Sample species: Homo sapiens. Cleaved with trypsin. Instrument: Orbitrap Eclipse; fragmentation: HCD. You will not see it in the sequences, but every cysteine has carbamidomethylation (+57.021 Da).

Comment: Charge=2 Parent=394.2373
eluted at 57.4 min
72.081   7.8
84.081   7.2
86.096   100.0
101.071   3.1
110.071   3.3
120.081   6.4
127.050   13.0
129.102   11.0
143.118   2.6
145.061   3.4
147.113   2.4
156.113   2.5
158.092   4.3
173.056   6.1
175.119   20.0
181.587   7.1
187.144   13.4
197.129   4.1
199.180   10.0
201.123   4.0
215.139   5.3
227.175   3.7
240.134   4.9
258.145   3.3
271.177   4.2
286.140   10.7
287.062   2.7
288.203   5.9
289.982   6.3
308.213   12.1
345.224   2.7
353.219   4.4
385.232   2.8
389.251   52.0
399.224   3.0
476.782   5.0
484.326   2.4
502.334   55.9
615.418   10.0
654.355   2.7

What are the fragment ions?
{"175.119": "y1 +R", "288.203": "y2 +I", "389.251": "y3 +T", "502.334": "y4 +I", "615.418": "y5 +I", "308.213": "y5++", "173.056": "b2 +GD", "286.140": "b3 +I", "399.224": "b4 +I", "158.092": "y1-NH3", "271.177": "y2-NH3", "484.326": "y4-H2O", "145.061": "a2", "258.145": "a3", "385.232": "prec-H2O++", "187.144": "internal-IT-CO", "197.129": "internal-IT-H2O", "199.180": "internal-II-CO", "215.139": "internal-IT", "227.175": "internal-II", "86.096": "L/I immonium"}

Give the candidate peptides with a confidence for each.
GDIITIR (prob. 95%)

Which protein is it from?
Myelin P2 protein (PMP2, P02689), residues 47 to 53.